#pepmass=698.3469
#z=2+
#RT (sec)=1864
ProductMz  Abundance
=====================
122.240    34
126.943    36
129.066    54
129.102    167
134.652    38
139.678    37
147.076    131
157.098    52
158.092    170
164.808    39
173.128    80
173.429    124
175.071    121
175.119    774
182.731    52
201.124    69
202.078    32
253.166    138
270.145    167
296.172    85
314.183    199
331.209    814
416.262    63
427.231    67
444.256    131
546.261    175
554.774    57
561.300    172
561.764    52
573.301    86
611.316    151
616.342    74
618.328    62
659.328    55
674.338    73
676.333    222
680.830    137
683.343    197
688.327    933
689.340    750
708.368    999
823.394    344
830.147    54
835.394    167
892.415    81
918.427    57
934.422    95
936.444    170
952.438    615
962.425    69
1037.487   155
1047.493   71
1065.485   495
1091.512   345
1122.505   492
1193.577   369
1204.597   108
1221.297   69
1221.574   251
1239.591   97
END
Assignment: SSLREDFTEGVR
Probability correct: 99%
Mods: none; Chemical formula: C58H94N18O22; Calculated monoisotopic mass: 1394.6790 Da; Error: +0.2 ppm; Cleavages seen: 10 of 11; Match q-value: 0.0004; Order not fixed by the main ion series: none
Annotation: 708.368 [y6], 688.327 [b6], 331.209 [y3], 175.119 [y1], 689.340 [p-H2O²⁺], 952.438 [y8], 1065.485 [b9], 1122.505 [b10], 1193.577 [a11], 1091.512 [y9-NH3], 823.394 [y7], 1221.574 [b11], 314.183 [y3-NH3], 546.261 [y9-NH3²⁺], 561.300 [y5], 158.092 [y1-NH3], 936.444 [b8], 835.394 [b7], 270.145 [b3-H2O], 129.102 [internal GV-CO], 1037.487 [a9], 611.316 [y10²⁺], 444.256 [b4], 147.076 [a2], 175.071 [b2], 1204.597 [y10-NH3], 934.422 [y8-H2O], 573.301 [b5], 173.128 [internal SL-CO], 201.124 [internal SL], 427.231 [b4-NH3], 416.262 [a4], 918.427 [b8-H2O], 554.774 [y9²⁺], 157.098 [internal GV]

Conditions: Proteolytic enzyme: trypsin. Spectra from Orbitrap Fusion, fragmentation method HCD.